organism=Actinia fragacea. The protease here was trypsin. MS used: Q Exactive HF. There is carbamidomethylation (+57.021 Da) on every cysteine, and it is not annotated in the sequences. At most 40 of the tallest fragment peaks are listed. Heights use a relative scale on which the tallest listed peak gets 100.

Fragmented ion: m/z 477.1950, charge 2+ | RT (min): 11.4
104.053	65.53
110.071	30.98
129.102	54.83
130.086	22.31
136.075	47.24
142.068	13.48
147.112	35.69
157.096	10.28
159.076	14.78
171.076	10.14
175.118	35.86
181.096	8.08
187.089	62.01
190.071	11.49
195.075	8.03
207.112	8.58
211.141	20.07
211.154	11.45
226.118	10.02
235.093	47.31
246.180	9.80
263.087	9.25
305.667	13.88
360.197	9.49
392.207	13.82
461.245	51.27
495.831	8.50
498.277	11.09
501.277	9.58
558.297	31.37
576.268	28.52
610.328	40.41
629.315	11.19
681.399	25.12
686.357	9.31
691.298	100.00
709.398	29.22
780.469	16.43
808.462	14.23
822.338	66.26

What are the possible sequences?
MMDDTGQR, probability 99%

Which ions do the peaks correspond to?
- M immonium, 104.053
- y1, 175.118
- a2, 235.093
- b2, 263.087
- y3, 360.197
- y4, 461.245
- y5, 576.268
- y6, 691.298
- y7, 822.338

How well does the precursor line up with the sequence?
The m/z calculates to 477.1944, so the error is +1.3 ppm.

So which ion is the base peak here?
The peak at m/z 691.298 belongs to y6, i.e. the last 6 residues (DDTGQR), charge 1+.

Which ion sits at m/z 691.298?
Peak at m/z 691.298, assigned y6: the last 6 residues (DDTGQR), charge 1+.